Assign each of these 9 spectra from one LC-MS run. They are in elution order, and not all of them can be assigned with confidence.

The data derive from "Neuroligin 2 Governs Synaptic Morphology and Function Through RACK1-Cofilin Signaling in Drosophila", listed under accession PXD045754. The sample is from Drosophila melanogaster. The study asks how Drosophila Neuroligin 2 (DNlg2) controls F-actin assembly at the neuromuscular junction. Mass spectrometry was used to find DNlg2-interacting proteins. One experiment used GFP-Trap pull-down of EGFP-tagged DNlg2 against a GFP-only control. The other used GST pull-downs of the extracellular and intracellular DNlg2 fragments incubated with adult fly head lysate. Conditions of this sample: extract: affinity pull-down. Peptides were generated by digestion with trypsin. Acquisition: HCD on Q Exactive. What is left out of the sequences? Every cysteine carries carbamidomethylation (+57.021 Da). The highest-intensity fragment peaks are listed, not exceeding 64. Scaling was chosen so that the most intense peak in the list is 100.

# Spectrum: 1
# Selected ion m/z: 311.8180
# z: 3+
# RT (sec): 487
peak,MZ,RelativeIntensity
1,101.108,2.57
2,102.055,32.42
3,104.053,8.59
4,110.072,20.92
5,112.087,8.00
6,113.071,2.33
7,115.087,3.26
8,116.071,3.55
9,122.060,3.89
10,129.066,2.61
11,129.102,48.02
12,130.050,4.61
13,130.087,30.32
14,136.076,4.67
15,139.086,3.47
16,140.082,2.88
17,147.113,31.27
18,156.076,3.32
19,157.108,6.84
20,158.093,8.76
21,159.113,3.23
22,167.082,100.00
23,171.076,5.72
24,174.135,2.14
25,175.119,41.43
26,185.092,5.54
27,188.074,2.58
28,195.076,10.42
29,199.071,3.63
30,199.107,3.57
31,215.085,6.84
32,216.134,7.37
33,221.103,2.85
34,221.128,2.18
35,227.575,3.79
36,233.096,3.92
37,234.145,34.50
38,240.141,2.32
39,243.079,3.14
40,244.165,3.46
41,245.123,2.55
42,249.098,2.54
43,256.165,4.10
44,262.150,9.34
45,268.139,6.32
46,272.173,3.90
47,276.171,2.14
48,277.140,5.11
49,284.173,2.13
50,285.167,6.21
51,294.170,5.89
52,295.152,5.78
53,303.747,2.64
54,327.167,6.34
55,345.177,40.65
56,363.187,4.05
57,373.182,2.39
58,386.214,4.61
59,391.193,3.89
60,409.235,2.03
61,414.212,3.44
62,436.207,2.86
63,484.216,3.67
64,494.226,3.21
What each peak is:
175.119  y1
102.055  imm. E
262.150  y2
158.093  y1-NH3
112.087  imm. R-NH3
157.108  y1-H2O
268.139  b2-NH3
285.167  b2
386.214  a3
391.193  y3
414.212  b3
245.123  y2-NH3
373.182  y3-H2O
Possible identities: {"RQEEESR": "likely, 70%"}
Measured neutral mass: 932.432 Da

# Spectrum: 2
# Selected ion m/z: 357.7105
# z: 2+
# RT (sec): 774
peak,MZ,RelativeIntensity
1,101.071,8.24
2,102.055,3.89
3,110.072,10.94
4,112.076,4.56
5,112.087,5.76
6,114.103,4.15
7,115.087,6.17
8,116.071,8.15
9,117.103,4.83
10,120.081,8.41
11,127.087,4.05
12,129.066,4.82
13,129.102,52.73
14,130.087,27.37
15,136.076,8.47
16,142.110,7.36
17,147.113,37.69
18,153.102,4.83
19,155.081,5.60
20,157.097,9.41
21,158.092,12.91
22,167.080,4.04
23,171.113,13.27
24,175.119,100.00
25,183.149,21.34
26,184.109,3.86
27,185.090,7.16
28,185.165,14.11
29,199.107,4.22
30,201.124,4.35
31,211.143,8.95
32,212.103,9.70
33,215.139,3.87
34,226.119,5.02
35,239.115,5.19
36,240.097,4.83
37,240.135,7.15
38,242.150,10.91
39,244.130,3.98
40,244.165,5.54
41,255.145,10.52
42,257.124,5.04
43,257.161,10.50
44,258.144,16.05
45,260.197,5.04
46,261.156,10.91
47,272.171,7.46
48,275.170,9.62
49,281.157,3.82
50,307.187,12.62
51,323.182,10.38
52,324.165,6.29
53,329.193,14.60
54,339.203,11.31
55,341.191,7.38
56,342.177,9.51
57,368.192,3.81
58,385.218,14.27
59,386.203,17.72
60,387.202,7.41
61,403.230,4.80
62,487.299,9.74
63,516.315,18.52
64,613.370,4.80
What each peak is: none
Possible identities: unidentified
Measured neutral mass: 713.406 Da

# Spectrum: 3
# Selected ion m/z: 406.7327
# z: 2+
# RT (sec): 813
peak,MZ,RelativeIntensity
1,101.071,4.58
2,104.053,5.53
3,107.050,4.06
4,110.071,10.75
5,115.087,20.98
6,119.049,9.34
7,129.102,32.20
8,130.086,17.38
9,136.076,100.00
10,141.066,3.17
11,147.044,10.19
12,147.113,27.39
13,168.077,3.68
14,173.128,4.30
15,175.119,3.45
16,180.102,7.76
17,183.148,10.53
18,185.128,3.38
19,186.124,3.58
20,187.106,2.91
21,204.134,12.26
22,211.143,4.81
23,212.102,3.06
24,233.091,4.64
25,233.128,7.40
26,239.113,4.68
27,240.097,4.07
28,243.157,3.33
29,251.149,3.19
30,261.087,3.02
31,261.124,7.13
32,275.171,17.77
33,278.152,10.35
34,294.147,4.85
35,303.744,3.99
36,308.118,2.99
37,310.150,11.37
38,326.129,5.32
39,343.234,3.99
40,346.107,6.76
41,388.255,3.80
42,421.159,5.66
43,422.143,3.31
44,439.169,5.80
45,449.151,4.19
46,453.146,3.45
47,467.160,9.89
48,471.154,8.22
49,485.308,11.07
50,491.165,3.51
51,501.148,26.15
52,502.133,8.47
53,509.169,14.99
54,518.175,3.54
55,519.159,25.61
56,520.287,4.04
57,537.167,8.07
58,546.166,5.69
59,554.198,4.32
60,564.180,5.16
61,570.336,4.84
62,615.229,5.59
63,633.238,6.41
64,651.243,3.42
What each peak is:
129.102  y1-H2O
147.113  y1
275.171  y3
130.086  y1-NH3
204.134  y2
310.150  b4-H2O
485.308  y5
239.113  b3-H2O
101.071  a1
240.097  b3-NH3
520.287  b6-H2O
388.255  y4
168.077  b2-H2O
186.124  y2-H2O
243.157  y5++
187.106  y2-NH3
Possible identities: {"QGAAPIAGK": "very likely, 90%"}
PTMs: none; Measured neutral mass: 811.451 Da

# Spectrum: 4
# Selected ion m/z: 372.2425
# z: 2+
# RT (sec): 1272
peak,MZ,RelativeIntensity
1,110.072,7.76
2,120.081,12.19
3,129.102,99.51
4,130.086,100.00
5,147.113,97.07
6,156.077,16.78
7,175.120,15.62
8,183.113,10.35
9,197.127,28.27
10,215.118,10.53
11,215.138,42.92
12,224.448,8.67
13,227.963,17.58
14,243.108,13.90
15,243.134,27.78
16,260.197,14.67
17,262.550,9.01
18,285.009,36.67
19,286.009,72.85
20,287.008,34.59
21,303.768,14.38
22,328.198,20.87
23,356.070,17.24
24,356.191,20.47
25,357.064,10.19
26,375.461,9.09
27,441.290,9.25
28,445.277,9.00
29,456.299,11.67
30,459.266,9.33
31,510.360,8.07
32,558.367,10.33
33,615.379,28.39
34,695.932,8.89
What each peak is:
130.086  y1-NH3
129.102  y1-H2O
147.113  y1
615.379  y7
260.197  y2
445.277  y5
Possible identities: {"KGLGGAIK": "very likely, 90%"}
PTMs: none; Measured neutral mass: 742.470 Da

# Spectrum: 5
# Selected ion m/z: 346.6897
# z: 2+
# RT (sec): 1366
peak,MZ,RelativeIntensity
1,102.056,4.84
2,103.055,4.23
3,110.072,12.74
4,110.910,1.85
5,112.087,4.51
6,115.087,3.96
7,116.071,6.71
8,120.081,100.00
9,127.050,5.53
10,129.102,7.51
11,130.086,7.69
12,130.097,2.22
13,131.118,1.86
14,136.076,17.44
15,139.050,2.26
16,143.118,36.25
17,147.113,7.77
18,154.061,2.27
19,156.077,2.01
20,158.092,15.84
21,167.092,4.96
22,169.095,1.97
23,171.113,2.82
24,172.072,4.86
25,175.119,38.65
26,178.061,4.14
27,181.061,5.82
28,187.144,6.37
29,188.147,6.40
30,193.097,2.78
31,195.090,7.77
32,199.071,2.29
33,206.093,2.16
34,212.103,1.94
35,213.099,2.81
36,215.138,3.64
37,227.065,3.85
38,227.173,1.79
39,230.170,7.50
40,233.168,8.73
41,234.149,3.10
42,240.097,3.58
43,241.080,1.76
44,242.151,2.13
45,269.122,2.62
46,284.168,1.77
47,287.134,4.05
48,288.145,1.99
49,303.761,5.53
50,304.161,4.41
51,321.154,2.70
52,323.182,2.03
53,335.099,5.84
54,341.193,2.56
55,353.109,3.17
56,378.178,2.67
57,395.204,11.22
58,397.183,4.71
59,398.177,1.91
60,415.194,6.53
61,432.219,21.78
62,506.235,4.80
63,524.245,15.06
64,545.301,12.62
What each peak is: none
Possible identities: no confident match
Measured neutral mass: 691.365 Da

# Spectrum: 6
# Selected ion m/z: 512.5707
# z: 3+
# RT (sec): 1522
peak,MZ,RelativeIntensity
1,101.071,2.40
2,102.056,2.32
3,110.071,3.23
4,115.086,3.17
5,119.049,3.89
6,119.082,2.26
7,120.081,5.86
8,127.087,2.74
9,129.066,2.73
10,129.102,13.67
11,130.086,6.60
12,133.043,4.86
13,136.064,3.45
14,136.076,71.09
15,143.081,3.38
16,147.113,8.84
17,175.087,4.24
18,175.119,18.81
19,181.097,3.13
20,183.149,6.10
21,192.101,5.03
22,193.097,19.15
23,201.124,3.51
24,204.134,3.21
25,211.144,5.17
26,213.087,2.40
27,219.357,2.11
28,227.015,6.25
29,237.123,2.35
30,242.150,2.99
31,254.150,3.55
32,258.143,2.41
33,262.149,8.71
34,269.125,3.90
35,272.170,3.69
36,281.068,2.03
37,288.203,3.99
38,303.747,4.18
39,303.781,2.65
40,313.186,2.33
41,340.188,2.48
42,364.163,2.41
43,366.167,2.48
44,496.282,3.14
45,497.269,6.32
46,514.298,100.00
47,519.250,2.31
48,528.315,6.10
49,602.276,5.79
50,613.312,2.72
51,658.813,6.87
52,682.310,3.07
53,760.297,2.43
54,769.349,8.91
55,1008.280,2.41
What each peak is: none
Possible identities: unassigned
Measured neutral mass: 1534.690 Da

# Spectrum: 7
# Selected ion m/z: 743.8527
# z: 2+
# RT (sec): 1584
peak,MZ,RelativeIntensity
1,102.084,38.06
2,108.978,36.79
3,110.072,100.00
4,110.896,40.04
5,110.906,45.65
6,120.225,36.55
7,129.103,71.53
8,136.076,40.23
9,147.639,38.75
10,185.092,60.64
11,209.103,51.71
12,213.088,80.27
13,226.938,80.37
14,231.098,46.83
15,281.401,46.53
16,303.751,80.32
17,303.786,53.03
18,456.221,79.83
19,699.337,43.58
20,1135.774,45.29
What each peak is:
110.072  imm. H
213.088  b2-H2O
456.221  y4
129.103  y1-H2O
231.098  b2
699.337  y6
Possible identities: {"ETITDLDKDHDGK": "likely, 70%"}
Measured neutral mass: 1485.691 Da

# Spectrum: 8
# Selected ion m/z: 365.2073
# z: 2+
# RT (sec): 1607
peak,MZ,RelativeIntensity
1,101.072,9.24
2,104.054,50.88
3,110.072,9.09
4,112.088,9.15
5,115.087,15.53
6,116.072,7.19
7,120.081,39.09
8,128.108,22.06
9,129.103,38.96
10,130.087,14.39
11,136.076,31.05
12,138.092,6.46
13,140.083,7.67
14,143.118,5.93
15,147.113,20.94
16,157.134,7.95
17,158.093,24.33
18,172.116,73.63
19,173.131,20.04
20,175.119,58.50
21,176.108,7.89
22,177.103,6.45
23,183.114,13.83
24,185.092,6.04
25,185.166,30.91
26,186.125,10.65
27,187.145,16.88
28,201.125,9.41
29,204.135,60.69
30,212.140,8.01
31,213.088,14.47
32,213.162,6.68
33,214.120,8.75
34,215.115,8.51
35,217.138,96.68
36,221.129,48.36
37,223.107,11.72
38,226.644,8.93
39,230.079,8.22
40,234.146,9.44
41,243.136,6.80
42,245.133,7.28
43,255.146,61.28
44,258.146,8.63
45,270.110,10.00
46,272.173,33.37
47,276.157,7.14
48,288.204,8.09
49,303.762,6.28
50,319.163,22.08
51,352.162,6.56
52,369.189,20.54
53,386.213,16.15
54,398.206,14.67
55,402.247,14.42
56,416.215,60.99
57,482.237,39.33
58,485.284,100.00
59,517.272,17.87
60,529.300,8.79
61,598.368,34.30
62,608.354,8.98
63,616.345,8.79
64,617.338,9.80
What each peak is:
416.215  y4
204.135  y2
129.103  y1-H2O
319.163  y3
147.113  y1
173.131  a2
398.206  y4-H2O
130.087  y1-NH3
183.114  b2-H2O
186.125  y2-H2O
201.125  b2
529.300  y5
Possible identities: {"VTLPDGK": "very likely, 85%"}
PTMs: none; Measured neutral mass: 728.400 Da

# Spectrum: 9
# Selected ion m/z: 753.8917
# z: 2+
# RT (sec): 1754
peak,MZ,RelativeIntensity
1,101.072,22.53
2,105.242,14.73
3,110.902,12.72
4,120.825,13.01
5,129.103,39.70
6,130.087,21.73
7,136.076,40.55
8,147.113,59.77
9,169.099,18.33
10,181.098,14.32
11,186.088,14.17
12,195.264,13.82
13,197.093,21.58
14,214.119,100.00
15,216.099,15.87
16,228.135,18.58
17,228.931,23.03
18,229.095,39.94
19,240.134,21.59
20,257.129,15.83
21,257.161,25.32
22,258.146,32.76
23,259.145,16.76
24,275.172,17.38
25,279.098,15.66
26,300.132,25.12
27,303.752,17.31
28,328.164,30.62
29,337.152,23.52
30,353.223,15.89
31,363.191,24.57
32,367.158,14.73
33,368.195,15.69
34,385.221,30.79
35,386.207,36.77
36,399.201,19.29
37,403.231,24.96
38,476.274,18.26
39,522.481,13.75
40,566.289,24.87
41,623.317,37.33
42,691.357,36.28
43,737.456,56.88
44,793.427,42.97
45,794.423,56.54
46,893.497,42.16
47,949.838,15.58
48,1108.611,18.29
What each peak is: none
Possible identities: not identified
Measured neutral mass: 1505.769 Da